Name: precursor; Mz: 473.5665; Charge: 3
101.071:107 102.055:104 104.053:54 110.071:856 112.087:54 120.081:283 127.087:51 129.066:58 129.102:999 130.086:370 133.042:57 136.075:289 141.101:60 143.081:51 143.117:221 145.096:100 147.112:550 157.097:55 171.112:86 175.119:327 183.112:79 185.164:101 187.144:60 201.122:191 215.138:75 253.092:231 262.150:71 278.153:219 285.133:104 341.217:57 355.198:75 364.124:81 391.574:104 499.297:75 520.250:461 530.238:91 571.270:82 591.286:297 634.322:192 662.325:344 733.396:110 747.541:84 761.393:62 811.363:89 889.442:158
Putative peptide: RFTDAAVQHDMK (prob. 99%)
PTMs: none; Molecular formula: C60H95N19O19S; Calculated mass: 1417.6772 Da; Error: +0.3 ppm; Intensity explained: 69%; Cleavages seen: 7 of 11; Stretches of unproven order: R1-D4, H9-D10
Ions assigned:
101.071 → Q immonium
104.053 → M immonium
110.071 → H immonium
112.087 → R-NH3 immonium
120.081 → F immonium
129.102 → y1-H2O
130.086 → y1-NH3
143.081 → int. AA
143.117 → int. AV-CO
147.112 → y1
171.112 → int. AV
253.092 → int. HD
278.153 → y2
520.250 → b4
530.238 → y4
571.270 → b10++
591.286 → b5
662.325 → b6
733.396 → a7
761.393 → b7
889.442 → b8

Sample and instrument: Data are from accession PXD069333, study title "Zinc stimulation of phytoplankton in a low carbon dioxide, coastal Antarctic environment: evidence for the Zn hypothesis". Proteins were cut into peptides with trypsin. Spectrometer: Orbitrap Fusion.